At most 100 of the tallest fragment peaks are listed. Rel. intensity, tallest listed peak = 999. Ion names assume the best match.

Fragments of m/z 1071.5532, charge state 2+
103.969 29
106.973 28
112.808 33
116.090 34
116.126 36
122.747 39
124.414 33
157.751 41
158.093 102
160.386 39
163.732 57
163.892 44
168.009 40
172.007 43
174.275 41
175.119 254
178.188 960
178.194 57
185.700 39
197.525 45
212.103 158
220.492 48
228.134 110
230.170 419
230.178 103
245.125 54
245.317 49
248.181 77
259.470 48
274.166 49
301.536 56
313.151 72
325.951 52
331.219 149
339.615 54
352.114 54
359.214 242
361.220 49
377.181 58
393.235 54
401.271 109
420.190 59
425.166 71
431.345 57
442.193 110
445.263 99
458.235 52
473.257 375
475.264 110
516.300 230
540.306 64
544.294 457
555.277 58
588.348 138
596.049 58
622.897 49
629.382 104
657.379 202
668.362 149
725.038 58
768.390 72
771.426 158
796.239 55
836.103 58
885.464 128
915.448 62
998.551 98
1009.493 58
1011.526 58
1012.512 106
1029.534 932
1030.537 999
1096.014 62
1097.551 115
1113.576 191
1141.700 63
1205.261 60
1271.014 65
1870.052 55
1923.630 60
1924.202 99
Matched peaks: 175.12 = y1 | 361.22 = y3 | 475.26 = y4 | 588.35 = y5 | 1029.53 = y9 | 359.21 = b1 | 473.26 = b2 | 544.29 = b3 | 657.38 = b4 | 771.43 = b5 | 885.46 = b6 | 998.55 = b7 | 1113.58 = b8 | 158.09 = y1-NH3 | 245.13 = y2-NH3 | 458.24 = y4-NH3 | 915.45 = y8-NH3 | 1011.53 = y9-H2O | 1012.51 = y9-NH3 | 331.22 = a1 | 445.26 = a2 | 516.30 = a3 | 629.38 = a4 | 212.10 = int PN | 228.13 = int LN | 313.15 = int PNT | 442.19 = int PNTE | 555.28 = int PNTEL | 230.17 = tag ion | 1030.54 = y9 M+1
Sequences that fit:
1. [TMT6plex]-ENALNNLDPNTELNVSR (confidence 0.99)
Chemical formula: C86[13C]4H149N26[15N]O33 | Calculated monoisotopic mass: 2141.0916 Da | Matched intensity: 62% | Backbone bonds with an ion: 12 of 16 | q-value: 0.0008 | Measured neutral mass: 2141.092 Da | Order not shown by the fragments: P9-E12, V15-S16

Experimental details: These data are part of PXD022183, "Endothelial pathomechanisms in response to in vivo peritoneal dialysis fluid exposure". The material is from Homo sapiens. Protein cleavage by trypsin. Note that the data were acquired on Q Exactive with HCD fragmentation.